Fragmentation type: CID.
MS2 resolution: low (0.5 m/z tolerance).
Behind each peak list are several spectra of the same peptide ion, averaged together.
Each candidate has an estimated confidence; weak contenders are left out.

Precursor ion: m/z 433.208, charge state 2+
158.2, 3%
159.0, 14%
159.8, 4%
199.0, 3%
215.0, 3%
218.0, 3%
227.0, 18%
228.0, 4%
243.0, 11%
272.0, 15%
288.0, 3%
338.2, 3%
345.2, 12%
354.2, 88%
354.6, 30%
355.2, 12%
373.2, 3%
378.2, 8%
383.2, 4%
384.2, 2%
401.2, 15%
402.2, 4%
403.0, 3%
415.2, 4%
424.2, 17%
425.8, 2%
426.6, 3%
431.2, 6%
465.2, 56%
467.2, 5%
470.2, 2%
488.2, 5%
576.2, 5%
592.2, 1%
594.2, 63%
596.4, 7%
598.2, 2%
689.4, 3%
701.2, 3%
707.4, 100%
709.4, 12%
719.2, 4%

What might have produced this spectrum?
SALESC[+57.0215]AK
Conf.: 99%

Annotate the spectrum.
707.4 → y6
354.2 → y6(2+)
594.2 → y5
465.2 → y4
424.2 → prec-H2O(2+)
401.2 → b4
272.0 → b3
159.0 → b2
345.2 → y6-H2O(2+)
378.2 → y3
488.2 → b5
576.2 → y5-H2O
383.2 → b4-H2O
719.2 → b7
402.2 → b4 iso1
701.2 → b7-H2O
373.2 → a4
218.0 → y2
470.2 → b5-H2O

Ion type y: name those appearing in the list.
y2, y3, y4, y5 and y6.

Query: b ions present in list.
b2, b3, b4, b5 and b7.

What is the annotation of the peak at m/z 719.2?
m/z: 719.2 | Ion: b7 | Description: the first 7 residues (SALESCA), charge 1+